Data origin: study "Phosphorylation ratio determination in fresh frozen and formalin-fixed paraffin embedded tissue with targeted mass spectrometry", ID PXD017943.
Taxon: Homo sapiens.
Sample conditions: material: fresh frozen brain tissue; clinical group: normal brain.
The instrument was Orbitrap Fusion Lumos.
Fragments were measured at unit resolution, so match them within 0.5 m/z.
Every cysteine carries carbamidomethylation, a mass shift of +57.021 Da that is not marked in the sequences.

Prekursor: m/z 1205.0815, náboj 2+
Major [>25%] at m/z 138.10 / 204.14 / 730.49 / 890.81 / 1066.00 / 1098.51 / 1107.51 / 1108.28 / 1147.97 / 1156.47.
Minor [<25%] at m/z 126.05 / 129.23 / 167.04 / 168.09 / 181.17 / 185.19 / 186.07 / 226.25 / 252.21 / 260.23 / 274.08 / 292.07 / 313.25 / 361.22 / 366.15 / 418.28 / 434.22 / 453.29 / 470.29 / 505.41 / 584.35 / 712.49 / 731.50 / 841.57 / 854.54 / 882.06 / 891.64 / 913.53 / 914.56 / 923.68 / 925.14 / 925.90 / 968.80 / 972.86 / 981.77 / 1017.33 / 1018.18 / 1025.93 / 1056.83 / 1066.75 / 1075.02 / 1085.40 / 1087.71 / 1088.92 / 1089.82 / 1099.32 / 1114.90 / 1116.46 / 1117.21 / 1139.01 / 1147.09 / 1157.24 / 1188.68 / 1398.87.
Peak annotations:
- parent-H3PO4++, 1156.47
- y19++ or y20-H3PO4++, 1066.00
- y16++, 890.81
- y7, 730.49
- y19-H3PO4++, 1017.33
- y5, 505.41
- y7 isotope, 731.50
- b3-H3PO4, 252.21
- y18-H3PO4++, 981.77
- y1-H2O, 129.23
- y7-H2O or b12++, 712.49
- y20++, 1114.90
- y4, 418.28
- y13, 1398.87
- b8-H3PO4, 913.53
- y8-NH3, 841.57
- y11, 1188.68
- y17-H3PO4++, 925.14
- y2, 260.23
- y3, 361.22
- y10, 1087.71
- b2-H3PO4, 181.17
Peptide candidates: {"T[+79.9663]PALS[+79.9663]PQRPLTTQQPQSGTLK": 0.98}
Molecular formula: C97H167N29O38P2
Precursor error: -0.7 ppm
Matched intensity: 34%